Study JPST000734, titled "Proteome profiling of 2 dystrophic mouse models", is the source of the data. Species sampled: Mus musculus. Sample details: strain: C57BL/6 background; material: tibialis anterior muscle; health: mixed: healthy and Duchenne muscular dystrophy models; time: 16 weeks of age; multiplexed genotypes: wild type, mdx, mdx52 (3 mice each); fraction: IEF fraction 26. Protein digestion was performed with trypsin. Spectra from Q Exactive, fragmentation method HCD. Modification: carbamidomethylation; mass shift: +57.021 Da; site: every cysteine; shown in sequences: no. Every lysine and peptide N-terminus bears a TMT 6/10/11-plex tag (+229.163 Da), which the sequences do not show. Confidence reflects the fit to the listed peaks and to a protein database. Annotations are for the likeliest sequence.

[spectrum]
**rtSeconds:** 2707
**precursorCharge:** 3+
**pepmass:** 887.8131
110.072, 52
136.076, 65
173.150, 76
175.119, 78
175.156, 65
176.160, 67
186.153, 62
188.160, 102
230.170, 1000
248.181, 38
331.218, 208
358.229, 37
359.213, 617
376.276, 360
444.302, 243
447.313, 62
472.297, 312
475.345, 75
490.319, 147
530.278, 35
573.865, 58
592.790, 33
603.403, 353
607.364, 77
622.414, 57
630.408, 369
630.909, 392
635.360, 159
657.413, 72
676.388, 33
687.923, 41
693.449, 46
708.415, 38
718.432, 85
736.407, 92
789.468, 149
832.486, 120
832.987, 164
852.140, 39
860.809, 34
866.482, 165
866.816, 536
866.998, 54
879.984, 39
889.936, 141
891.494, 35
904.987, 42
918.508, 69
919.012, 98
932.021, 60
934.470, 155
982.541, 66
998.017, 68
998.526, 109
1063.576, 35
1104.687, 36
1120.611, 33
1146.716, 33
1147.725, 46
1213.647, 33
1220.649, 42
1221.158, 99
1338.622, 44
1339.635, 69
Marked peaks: y1 +K (376.28); y2 +N (490.32); y3 +I (603.40); y4 +D (718.43); y5 +A (789.47); y6 +K (1146.72); y6(2+) (573.87); y7(2+) +I (630.41); y8(2+) +D (687.92); y11(2+) +STT (832.49); b1 +E (359.21); b2 +I (472.30); b3 +Y (635.36); b4 +T (736.41); b6-CH4SO (934.47); b10-CH4SO (1338.62); a1 (331.22); a2 (444.30); a3 (607.36); a4 (708.42); precursor-CH4SO(3+) (866.48); DIKA internal (657.41); immonium Y (136.08); cleaved tag (230.17); y7(2+) iso1 (630.91); y11(2+) iso1 (832.99); y6 iso1 (1147.73); b10-CH4SO iso1 (1339.64)
Suggested sequence: EIYTM[Oxidation]DSTTDIKADINK
Certainty: 99%
Other possibilities: n/a
PTMs: oxidation on M5
Elemental formula: C107[13C]12H196N23[15N]3O39S
Monoisotopic mass: 2660.4187 Da
Precursor mass error: -0.5 ppm
Matched intensity: 69%
Order taken from the database: M5-D6, S7-T9